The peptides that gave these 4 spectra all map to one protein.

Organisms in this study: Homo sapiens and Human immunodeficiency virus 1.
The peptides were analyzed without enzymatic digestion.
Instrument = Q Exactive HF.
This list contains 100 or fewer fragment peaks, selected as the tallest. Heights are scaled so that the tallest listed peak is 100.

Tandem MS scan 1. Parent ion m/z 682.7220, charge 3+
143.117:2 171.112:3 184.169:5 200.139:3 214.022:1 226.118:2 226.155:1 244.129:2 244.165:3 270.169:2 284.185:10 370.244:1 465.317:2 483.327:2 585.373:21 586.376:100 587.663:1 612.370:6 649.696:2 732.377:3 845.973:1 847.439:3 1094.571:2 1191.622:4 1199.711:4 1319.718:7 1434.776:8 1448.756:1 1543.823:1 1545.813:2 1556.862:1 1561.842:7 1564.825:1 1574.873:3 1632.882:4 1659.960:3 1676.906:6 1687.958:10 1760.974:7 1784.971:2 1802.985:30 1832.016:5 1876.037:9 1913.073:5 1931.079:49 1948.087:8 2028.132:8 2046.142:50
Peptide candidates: {"VAAKLEPKSFKHTHIDKP": 0.99}
Assigned peaks: 2046.142 [precursor], 1931.079 [b17], 1802.985 [b16], 1687.958 [b15], 1876.037 [y16], 1434.776 [y12], 1319.718 [y11-H2O], 1676.906 [y14], 612.370 [b6], 1913.073 [b17-H2O], 1199.711 [b11], 1191.622 [y10-H2O], 171.112 [b2], 1659.960 [a15], 244.165 [y2], 847.439 [y7], 1574.873 [b14], 1545.813 [y13-H2O], 483.327 [b5], 143.117 [a2], 1784.971 [b16-H2O], 465.317 [b5-H2O], 649.696 [y17 3+], 226.155 [y2-H2O], 1556.862 [b14-H2O], 370.244 [b4]

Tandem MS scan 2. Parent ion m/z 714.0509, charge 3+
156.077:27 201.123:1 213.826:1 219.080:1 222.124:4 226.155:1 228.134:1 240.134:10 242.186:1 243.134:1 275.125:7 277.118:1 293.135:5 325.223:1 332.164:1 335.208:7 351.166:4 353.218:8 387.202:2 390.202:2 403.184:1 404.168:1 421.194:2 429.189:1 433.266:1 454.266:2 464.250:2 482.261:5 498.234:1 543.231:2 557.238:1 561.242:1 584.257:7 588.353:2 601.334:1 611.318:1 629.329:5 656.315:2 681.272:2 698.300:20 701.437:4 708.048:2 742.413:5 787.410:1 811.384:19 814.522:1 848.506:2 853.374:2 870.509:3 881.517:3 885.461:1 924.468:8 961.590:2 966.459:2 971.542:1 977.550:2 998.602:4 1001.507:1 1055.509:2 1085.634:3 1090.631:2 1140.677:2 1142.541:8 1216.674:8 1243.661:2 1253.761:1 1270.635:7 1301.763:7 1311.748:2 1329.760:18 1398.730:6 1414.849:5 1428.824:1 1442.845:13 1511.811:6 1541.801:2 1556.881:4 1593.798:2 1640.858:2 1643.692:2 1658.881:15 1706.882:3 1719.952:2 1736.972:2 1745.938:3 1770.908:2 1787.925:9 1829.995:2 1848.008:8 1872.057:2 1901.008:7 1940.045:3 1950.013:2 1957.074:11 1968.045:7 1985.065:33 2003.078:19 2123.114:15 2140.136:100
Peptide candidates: {"[Gln->pyro-Glu]-QKLEFLKKSMLLNYQHH": 0.99}
Assigned peaks: 2140.136 [precursor], 1985.065 [b16], 156.077 [y1], 698.300 [y5], 811.384 [y6], 1329.760 [b11], 1658.881 [y13], 1442.845 [b12], 1957.074 [a16], 240.134 [b2], 1787.925 [y14], 1142.541 [y9], 1848.008 [b15], 353.218 [b3], 924.468 [y7], 1216.674 [b10], 584.257 [y4], 275.125 [y2-H2O], 1901.008 [y15], 335.208 [b3-H2O], 1968.045 [b16-NH3], 1270.635 [y10], 1301.763 [a11], 1511.811 [y12], 1398.730 [y11], 482.261 [b4], 1414.849 [a12], 742.413 [b6], 293.135 [y2], 629.329 [b5], 998.602 [b8], 1556.881 [b13], 222.124 [b2-H2O], 870.509 [b7], 1085.634 [b9], 1829.995 [b15-H2O], 543.231 [internal NYQH], 1055.509 [y8], 1719.952 [b14], 390.202 [internal LEF], 681.272 [y5-NH3], 1770.908 [y14-NH3], 708.048 [precursor-H2O 3+], 464.250 [b4-H2O], 421.194 [y3], 1640.858 [y13-H2O], 454.266 [a4], 1311.748 [b11-H2O], 325.223 [a3], 601.334 [a5], 403.184 [y3-H2O], 243.134 [internal LE], 611.318 [b5-H2O], 404.168 [y3-NH3], 885.461 [y14-H2O 2+], 242.186 [internal KL], 277.118 [internal EF], 219.080 [internal SM], 332.164 [internal SML], 228.134 [internal LN], 429.189 [internal YQH]

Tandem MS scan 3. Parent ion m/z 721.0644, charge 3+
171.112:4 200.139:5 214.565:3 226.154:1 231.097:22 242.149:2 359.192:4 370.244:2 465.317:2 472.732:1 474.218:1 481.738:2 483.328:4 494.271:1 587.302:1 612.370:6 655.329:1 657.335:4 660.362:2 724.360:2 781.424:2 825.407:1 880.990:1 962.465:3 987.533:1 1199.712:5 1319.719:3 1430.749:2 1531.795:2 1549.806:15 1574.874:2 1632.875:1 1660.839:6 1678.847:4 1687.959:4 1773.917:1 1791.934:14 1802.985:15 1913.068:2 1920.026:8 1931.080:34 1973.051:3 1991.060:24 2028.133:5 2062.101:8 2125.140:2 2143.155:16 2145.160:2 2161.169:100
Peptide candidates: {"VAAKLEPKSFKHTHIDKPD": 0.99}
Assigned peaks: 2161.169 [precursor], 1931.080 [b17], 1991.060 [y17], 231.097 [y2], 1549.806 [y13], 1802.985 [b16], 1791.934 [y15], 1920.026 [y16], 2062.101 [y18], 1660.839 [y14-H2O], 612.370 [b6], 2028.133 [b18], 1199.712 [b11], 200.139 [internal AK], 171.112 [b2], 359.192 [y3], 483.328 [b5], 1687.959 [b15], 1678.847 [y14], 1973.051 [y17-H2O], 962.465 [y8], 1913.068 [b17-H2O], 370.244 [b4], 481.738 [y8 2+], 724.360 [y6], 1531.795 [y13-H2O], 1574.874 [b14], 242.149 [b3], 465.317 [b5-H2O], 474.218 [y4], 1773.917 [y15-H2O], 226.154 [internal PK], 825.407 [y7], 472.732 [y8-H2O 2+], 494.271 [internal HIDK], 587.302 [y5]

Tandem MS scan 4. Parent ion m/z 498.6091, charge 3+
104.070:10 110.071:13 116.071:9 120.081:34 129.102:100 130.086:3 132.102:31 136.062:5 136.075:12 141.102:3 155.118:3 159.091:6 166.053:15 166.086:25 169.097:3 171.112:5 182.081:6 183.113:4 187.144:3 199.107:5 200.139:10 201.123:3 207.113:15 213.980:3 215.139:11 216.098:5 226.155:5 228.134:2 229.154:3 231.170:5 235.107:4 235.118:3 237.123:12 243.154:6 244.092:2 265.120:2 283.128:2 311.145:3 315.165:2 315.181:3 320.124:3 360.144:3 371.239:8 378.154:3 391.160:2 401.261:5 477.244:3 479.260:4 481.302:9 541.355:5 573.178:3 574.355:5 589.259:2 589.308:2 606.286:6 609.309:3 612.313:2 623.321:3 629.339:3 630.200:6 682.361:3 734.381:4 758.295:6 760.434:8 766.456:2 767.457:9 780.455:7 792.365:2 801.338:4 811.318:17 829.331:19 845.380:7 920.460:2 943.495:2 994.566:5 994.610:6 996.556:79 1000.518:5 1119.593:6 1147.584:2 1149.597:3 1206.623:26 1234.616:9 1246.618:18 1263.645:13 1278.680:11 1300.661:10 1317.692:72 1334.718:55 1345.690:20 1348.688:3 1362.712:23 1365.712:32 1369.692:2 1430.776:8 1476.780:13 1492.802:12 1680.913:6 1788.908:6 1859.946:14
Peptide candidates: {"KSFGGEKWKTNVL": 0.99}
Assigned peaks: 1334.718 [a12], 120.081 [immonium F], 1365.712 [y12], 132.102 [y1], 1362.712 [b12], 1345.690 [b12-NH3], 1246.618 [b11-NH3], 1263.645 [b11], 1278.680 [y11], 760.434 [y6], 606.286 [b6], 159.091 [immonium W], 231.170 [y2], 199.107 [b2-NH3], 574.355 [y5], 734.381 [b7], 1149.597 [b10], 1348.688 [y12-NH3], 477.244 [b5], 623.321 [b11-H2O 2+], 391.160 [internal FGGE], 589.259 [b6-NH3], 244.092 [internal GGE], 315.165 [internal GEK], 920.460 [b8]

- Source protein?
  Transmembrane 9 superfamily member 2 (TM9SF2, Q99805, Homo sapiens).

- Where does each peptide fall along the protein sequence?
  QKLEFLKKSMLLNYQHH (137-153), VAAKLEPKSFKHTHIDKP (231-248), VAAKLEPKSFKHTHIDKPD (231-249), KSFGGEKWKTNVL (423-435).

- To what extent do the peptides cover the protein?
  49 out of 663 residues (7%).